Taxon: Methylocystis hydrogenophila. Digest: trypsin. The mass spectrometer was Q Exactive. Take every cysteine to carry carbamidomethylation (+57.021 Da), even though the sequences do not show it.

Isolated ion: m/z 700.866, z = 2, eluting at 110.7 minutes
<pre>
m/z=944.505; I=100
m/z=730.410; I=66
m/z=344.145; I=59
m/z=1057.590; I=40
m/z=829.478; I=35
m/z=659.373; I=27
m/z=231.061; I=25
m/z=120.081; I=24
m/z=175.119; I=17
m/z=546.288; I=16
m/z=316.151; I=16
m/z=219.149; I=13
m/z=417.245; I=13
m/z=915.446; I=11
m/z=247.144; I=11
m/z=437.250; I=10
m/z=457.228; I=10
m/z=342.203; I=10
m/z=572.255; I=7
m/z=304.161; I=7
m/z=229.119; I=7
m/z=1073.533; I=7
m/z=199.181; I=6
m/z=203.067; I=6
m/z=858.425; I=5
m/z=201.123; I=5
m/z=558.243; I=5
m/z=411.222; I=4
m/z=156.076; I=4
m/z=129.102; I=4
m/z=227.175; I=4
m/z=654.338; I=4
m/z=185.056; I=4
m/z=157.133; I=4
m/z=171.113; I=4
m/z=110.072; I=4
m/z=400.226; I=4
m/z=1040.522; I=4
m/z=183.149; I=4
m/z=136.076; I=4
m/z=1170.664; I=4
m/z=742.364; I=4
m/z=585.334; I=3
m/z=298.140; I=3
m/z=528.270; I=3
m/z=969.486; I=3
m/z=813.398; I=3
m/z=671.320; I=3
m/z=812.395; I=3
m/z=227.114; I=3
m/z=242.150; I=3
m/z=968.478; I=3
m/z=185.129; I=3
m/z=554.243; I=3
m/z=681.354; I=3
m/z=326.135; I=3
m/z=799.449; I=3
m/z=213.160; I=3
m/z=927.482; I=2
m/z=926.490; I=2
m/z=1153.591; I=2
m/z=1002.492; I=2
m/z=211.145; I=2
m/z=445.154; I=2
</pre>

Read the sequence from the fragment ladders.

The precursor is at m/z 700.866, its charge is 2+, and its neutral mass is 1399.717 Da.

With water plus a proton (19.018) as the starting point, the y ladder from the C-terminus reads:
y1 175.119: +156.101 = R
y2 304.161: +129.042 = E
y3 417.245: +113.084 = L/I
y4 546.288: +129.043 = E
y5 659.373: +113.085 = L/I
y6 730.410: +71.037 = A
y7 829.478: +99.068 = V
y8 944.505: +115.027 = D
y9 1057.590: +113.085 = L/I
y10 1170.664: +113.074 = L/I
MH+ minus the last y ion: 230.06 = a mass that would fit D + D

With a proton (1.007) as the starting point, the b ladder from the N-terminus reads:
b2 231.061: +230.054 = a mass that would fit D + D
b3 344.145: +113.084 = L/I
b4 457.228: +113.083 = L/I
b5 572.255: +115.027 = D
b6 671.320: +99.065 = V
b7 742.364: +71.044 = A

Together the steps give [230.054]LLDVALELER, with each open stretch written as its mass. L is written for L/I.

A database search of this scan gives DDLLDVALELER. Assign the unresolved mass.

- DD: calculated 230.054, observed 230.054
Whole peptide: calculated 1399.719 Da, measured 1399.717.

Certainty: 0.99
Fragment matches: y1 at 175.119, y2 at 304.161, y3 at 417.245, y4 at 546.288, y5 at 659.373, y6 at 730.410, y7 at 829.478, y8 at 944.505, y9 at 1057.590, y10 at 1170.664, b2 at 231.061, b3 at 344.145, b4 at 457.228, b5 at 572.255, b6 at 671.320, b7 at 742.364, y8-H2O at 926.490, y8-NH3 at 927.482, b3-H2O at 326.135, b5-H2O at 554.243, a2 at 203.067, a3 at 316.151, internal AL-CO at 157.133, internal VA at 171.113, internal AL at 185.129, internal LL-CO at 199.181, internal DL-CO at 201.123, internal LL at 227.175, internal DL at 229.119, internal DLL at 342.203